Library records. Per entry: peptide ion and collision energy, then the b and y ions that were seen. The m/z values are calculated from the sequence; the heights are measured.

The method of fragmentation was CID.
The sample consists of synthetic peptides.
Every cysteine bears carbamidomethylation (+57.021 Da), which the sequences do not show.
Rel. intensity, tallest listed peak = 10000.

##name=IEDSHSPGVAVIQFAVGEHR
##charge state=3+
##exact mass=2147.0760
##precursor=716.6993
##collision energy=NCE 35
M/Z	norm. int.	Annotation
221.114	31	y3(2+)
243.134	351	b2
299.159	267	y5(2+)
312.178	2566	y2
334.677	209	y6(2+)
335.146	14	b6(2+)
358.161	283	b3
408.212	910	y7(2+)
412.183	291	b8(2+)
441.220	1722	y3
445.193	279	b4
461.717	340	b9(2+)
472.241	662	y8(2+)
497.235	3765	b10(2+)
498.242	7422	y4
528.783	1681	y9(2+)
546.770	4521	b11(2+)
578.317	1219	y10(2+)
582.252	1598	b5
597.310	7183	y5
603.312	1772	b12(2+)
663.370	401	y12(2+)
667.341	2075	b13(2+)
668.347	8228	y6
669.284	4856	b6
691.881	1086	y13(2+)
740.407	6152	y14(2+)
740.875	6152	b14(2+)
766.337	155	b7
776.394	2974	b15(2+)
783.923	6675	y15(2+)
815.416	10000	y7
823.358	320	b8
825.928	703	b16(2+)
852.452	3618	y16(2+)
895.968	891	y17(2+)
918.960	559	b18(2+)
922.427	1438	b9
943.474	7065	y8
953.482	3772	y18(2+)
987.489	2014	b19(2+)
993.464	3733	b10
1018.003	434	y19(2+)
1056.558	2423	y9
1092.532	5801	b11
1155.627	463	y10
1205.616	1722	b12
1226.664	127	y11
1325.732	9	y12
1333.675	585	b13
1382.754	30	y13
1479.807	72	y14
1480.743	206	b14
1551.780	42	b15
1566.839	13	y15
1836.913	10	b18
//

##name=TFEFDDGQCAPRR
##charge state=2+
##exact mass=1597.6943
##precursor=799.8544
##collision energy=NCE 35
M/Z	norm. int.	Annotation
249.123	305	b2
331.220	81	y2
378.166	681	b3
394.203	196	y6(2+)
422.714	10000	y7(2+)
428.273	361	y3
480.227	6353	y8(2+)
499.310	223	y4
525.234	255	b4
537.741	278	y9(2+)
611.275	2561	y10(2+)
640.261	288	b5
659.341	249	y5
675.796	285	y11(2+)
712.799	69	b12(2+)
749.331	327	y12(2+)
755.288	1830	b6
787.399	79	y6
812.310	42	b7
844.421	4204	y7
940.368	103	b8
959.448	407	y8
1074.474	59	y9
1100.399	80	b9
1171.436	143	b10
1221.543	36	y10
1424.590	678	b12
//

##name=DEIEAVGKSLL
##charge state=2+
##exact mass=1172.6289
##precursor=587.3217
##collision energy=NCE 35
M/Z	norm. int.	Annotation
245.077	2362	b2
245.186	2362	y2
308.705	19	y6(2+)
332.218	1066	y3
344.224	28	y7(2+)
358.161	1174	b3
421.716	275	b8(2+)
460.313	1300	y4
465.232	1165	b9(2+)
465.287	1165	y9(2+)
487.203	1440	b4
517.334	10000	y5
521.774	5923	b10(2+)
529.808	117	y10(2+)
558.241	2981	b5
616.403	2903	y6
657.309	8252	b6
687.440	2903	y7
714.330	1422	b7
816.483	3169	y8
842.425	2620	b8
929.457	6245	b9
929.567	6245	y9
1042.542	8726	b10
1058.609	8	y10
//

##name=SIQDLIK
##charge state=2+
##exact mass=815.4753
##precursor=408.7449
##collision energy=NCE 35
M/Z	norm. int.	Annotation
147.113	367	y1
201.123	2656	b2
260.197	202	y2
308.687	129	y5(2+)
329.182	255	b3
365.229	168	y6(2+)
373.281	126	y3
444.209	79	b4
488.308	757	y4
557.293	189	b5
616.366	10000	y5
670.377	503	b6
729.451	15	y6
//

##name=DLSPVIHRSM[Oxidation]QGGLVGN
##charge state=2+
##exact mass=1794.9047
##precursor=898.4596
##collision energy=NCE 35
M/Z	norm. int.	Annotation
289.151	83	y3
316.150	117	b3
402.235	52	y4
413.203	112	b4
459.256	111	y5
503.277	52	b9(2+)
512.271	741	b5
516.278	274	y6
576.795	278	b10(2+)
586.285	202	y11(2+)
625.356	731	b6
640.824	658	b11(2+)
642.828	255	y12(2+)
644.336	255	y7
669.335	391	b12(2+)
692.362	150	y13(2+)
697.846	1821	b13(2+)
740.888	3552	y14(2+)
754.388	6880	b14(2+)
762.414	1543	b7
784.404	1722	y15(2+)
791.372	624	y8
803.922	10000	b15(2+)
832.433	6665	b16(2+)
840.946	4065	y16(2+)
878.404	337	y9
918.516	1101	b8
1005.548	465	b9
1034.505	1351	y10
1152.583	579	b10
1171.564	2136	y11
1280.642	536	b11
1284.648	586	y12
1337.663	199	b12
1383.716	73	y13
1394.685	139	b13
1480.769	152	y14
1507.769	105	b14
1567.801	21	y15
1606.837	15	b15
1663.858	10	b16
1680.885	2	y16
//

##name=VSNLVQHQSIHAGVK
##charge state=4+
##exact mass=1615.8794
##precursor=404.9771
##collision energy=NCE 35
M/Z	norm. int.	Annotation
123.594	5	y2(2+)
147.113	16	y1
171.104	11	y5(3+)
187.108	633	b2
246.181	36	y2
256.153	37	y5(2+)
301.151	42	b3
303.203	51	y3
312.695	26	y6(2+)
326.182	95	y9(3+)
356.211	64	y7(2+)
368.868	121	y10(3+)
374.240	169	y4
389.714	181	b7(2+)
414.235	144	b4
415.223	100	b11(3+)
420.240	18	y8(2+)
438.902	34	b12(3+)
439.586	596	y12(3+)
453.743	20	b8(2+)
457.909	39	b13(3+)
477.600	5454	y13(3+)
488.770	572	y9(2+)
490.932	204	b14(3+)
497.259	103	b9(2+)
506.611	10000	y14(3+)
511.299	199	y5
513.303	171	b5
552.799	543	y10(2+)
553.801	64	b10(2+)
602.333	1973	y11(2+)
622.331	28	b11(2+)
624.383	64	y6
658.875	778	y12(2+)
686.360	86	b13(2+)
711.415	18	y7
715.897	38	y13(2+)
976.532	12	y9
//

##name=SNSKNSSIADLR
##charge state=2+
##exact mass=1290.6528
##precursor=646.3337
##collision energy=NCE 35
M/Z	norm. int.	Annotation
202.082	262	b2
288.203	9888	y2
289.114	1124	b3
381.211	38	y7(2+)
403.230	565	y3
417.209	355	b4
438.233	15	y8(2+)
445.222	13	b9(2+)
474.267	1414	y4
502.280	1212	y9(2+)
502.736	1212	b10(2+)
531.252	1154	b5
545.796	3015	y10(2+)
587.351	720	y5
602.818	527	y11(2+)
618.284	990	b6
674.383	1373	y6
705.316	204	b7
761.415	3127	y7
818.400	690	b8
875.458	7515	y8
889.437	426	b9
1003.553	751	y9
1004.464	10000	b10
1090.585	798	y10
1117.548	370	b11
//

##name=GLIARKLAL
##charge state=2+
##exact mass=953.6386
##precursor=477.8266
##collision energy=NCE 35
M/Z	norm. int.	Annotation
132.102	3	y1
171.113	1250	b2
203.139	1757	y2
284.197	1260	b3
300.713	49	y5(2+)
316.223	276	y3
320.219	79	b6(2+)
336.232	1473	y6(2+)
355.234	654	b4
376.761	6245	b7(2+)
392.774	10000	y7(2+)
412.279	5879	b8(2+)
444.318	779	y4
449.316	889	y8(2+)
511.335	895	b5
600.419	1360	y5
639.430	3511	b6
671.456	5898	y6
752.514	3862	b7
784.540	3110	y7
823.551	521	b8
897.624	11	y8
//

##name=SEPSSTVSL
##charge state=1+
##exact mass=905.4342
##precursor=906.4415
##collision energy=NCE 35
M/Z	norm. int.	Annotation
314.135	60	b3
318.202	17	y3
401.167	107	b4
419.250	69	y4
488.199	152	b5
506.282	244	y5
589.246	672	b6
593.314	30	y6
688.315	7012	b7
690.367	10000	y7
775.347	2113	b8
819.409	24	y8
//